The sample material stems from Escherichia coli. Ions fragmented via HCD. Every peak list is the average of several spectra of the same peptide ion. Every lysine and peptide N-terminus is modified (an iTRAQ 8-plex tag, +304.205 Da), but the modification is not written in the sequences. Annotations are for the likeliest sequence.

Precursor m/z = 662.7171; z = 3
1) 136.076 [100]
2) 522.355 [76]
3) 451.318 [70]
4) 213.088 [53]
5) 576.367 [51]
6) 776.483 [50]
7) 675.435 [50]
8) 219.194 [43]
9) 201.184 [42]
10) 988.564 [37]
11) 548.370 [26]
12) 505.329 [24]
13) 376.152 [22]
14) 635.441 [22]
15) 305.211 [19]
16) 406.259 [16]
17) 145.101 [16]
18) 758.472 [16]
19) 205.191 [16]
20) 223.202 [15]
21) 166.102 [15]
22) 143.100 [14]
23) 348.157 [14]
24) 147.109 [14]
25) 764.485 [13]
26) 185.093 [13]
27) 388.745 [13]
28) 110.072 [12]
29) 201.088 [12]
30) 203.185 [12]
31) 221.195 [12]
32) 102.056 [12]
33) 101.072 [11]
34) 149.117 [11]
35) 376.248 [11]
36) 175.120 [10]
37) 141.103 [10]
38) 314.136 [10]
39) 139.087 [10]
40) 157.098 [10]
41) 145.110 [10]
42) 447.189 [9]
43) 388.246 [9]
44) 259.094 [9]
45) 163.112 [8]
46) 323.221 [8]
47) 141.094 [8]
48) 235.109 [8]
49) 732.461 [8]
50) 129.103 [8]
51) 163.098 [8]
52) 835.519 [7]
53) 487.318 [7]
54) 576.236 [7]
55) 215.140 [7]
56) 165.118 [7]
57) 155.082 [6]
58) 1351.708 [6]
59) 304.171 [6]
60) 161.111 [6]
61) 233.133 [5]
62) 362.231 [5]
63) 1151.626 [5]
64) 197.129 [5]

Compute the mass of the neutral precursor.
Applying (m/z − 1.00728) × 3 yields 1985.129 Da.

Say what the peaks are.
| m/z | ion |
|---|---|
| 451.318 | y1 +K |
| 522.355 | y2 +A |
| 635.441 | y3 +I |
| 764.485 | y4 +E |
| 835.519 | y5 +A |
| 406.259 | b1 +T |
| 505.329 | b2 +V |
| 576.367 | b3 +A |
| 675.435 | b4 +V |
| 776.483 | b5 +T |
| 988.564 | b7 +PD |
| 1151.626 | b8 +Y |
| 1351.708 | b10 +AE |
| 487.318 | b2-H2O |
| 758.472 | b5-H2O |
| 548.370 | a3 |
| 185.093 | PD-CO internal |
| 201.088 | AE internal |
| 213.088 | PD internal |
| 235.109 | YA internal |
| 314.136 | TPD internal |
| 376.152 | PDY internal |
| 447.189 | PDYA internal |
| 576.236 | PDYAE internal |
| 102.056 | imm(E) |
| 136.076 | imm(Y) |
| 305.211 | whole tag |

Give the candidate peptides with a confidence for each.
TVAVTPDYAEIAK 99%

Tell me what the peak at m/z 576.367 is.
m/z 576.367 is identified as b3, representing the first 3 residues (TVA), charge 1+.

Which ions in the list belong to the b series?
b1, b2, b3, b4, b5, b7, b8 and b10.

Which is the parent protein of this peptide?
Respiratory nitrate reductase 1 alpha chain (narG, P09152), residues 278 to 290.